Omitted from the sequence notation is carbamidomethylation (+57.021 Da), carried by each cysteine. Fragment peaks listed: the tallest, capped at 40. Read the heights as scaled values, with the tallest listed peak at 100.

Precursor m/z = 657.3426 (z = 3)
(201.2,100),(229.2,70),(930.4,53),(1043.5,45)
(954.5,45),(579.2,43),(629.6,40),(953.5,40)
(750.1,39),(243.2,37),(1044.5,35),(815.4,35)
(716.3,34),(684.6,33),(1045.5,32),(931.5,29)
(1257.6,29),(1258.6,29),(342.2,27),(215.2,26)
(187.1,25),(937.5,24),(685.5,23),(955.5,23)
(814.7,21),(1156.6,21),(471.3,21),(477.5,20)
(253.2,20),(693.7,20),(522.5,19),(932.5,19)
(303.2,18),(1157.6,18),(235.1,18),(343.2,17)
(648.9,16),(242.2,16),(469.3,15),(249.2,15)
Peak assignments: 201.2 [a2], 229.2 [b2], 303.2 [y2], 342.2 [b3], 471.3 [b4], 522.5 [y8(2+)], 579.2 [y4], 629.6 [y10(2+)], 693.7 [y11(2+)], 716.3 [y5], 750.1 [y12(2+)], 814.7 [y13(2+)], 815.4 [y6], 930.4 [y7], 931.5 [y7+i], 1043.5 [y8], 1044.5 [y8+i], 1156.6 [y9], 1157.6 [y9+i], 1257.6 [y10], 1258.6 [y10+i]
Hits:
1) DLLELQ(+0.98)TLIDVHFEQR	0.85
2) anything else	0.15
Mods: deamidation on Q6 | Chemical formula: C88H140N22O29 | Calculated mass: 1969.0157 Da | Error: -4.9 ppm | Intensity explained: 62% | Bonds covered: 12 of 15 | Protein match: Troponin T, slow skeletal muscle (TNNT1, P13805) | Residues: 74-89 | Neutral mass: 1969.006 Da | Residues the ladder does not order: D1-L2, F13-E14, Q15-R16

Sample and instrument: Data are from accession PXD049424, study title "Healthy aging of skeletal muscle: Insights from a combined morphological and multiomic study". Source organism: Homo sapiens. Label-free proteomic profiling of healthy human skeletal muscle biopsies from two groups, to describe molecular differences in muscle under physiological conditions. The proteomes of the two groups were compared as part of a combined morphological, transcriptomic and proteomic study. Recorded for this sample: material: skeletal muscle biopsy; clinical group: healthy (no neuromuscular disorder); extract: whole tissue protein lysate, tryptic digest. Digestion protease: trypsin. MS instrument: Orbitrap Fusion Lumos | fragmentation: HCD. Fragment m/z values are accurate only to about 0.5.